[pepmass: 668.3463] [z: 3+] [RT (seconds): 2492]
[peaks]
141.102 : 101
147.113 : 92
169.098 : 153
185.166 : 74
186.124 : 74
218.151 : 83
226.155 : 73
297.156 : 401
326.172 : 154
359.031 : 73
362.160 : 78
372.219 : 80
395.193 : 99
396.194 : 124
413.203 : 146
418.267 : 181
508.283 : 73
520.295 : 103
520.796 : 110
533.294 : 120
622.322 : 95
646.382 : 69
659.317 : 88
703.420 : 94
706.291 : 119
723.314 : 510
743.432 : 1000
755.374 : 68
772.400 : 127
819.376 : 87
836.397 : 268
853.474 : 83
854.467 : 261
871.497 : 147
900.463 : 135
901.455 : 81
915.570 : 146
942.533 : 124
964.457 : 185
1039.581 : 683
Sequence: KM[+15.9949]EFNGLQPAQPLDSIAK
Conf.: very high, 99%
Could also be: none
Modifications: oxidation on M2 | Mass error: -1.1 ppm | Cleavages seen: 11 of 17 | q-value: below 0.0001 | Protein match: 3'(2'),5'-bisphosphate nucleotidase (FUG_LOCUS425975, A0A2H3HLV9) | Location: 201-218 | Protein's organism: Gibberella zeae | Stretches of unproven order: K1-G6, S15-I16
Fragment ions:
* 141.102 = internal PA-CO
* 147.113 = y1
* 169.098 = internal PA
* 218.151 = y2
* 297.156 = internal QPA
* 326.172 = internal PLD
* 362.160 = b6++
* 372.219 = y7++
* 413.203 = internal PLDS
* 418.267 = y4
* 520.295 = y10++
* 520.796 = y10++ 13C
* 533.294 = y5
* 622.322 = internal PAQPLD
* 646.382 = y6
* 659.317 = b6-CH4SO
* 706.291 = b6-NH3
* 723.314 = b6
* 743.432 = y7
* 772.400 = b7-CH4SO
* 819.376 = b7-NH3
* 836.397 = b7
* 853.474 = y8-H2O
* 854.467 = y8-NH3
* 871.497 = y8
* 900.463 = b8-CH4SO
* 942.533 = y9
* 964.457 = b8
* 1039.581 = y10

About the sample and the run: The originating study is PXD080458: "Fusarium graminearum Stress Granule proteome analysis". The biological source of the sample is Fusarium graminearum. Conditions of this sample: extract: stress granule-enriched fraction. The peptides come from proteins digested with trypsin. The data come from Q Exactive.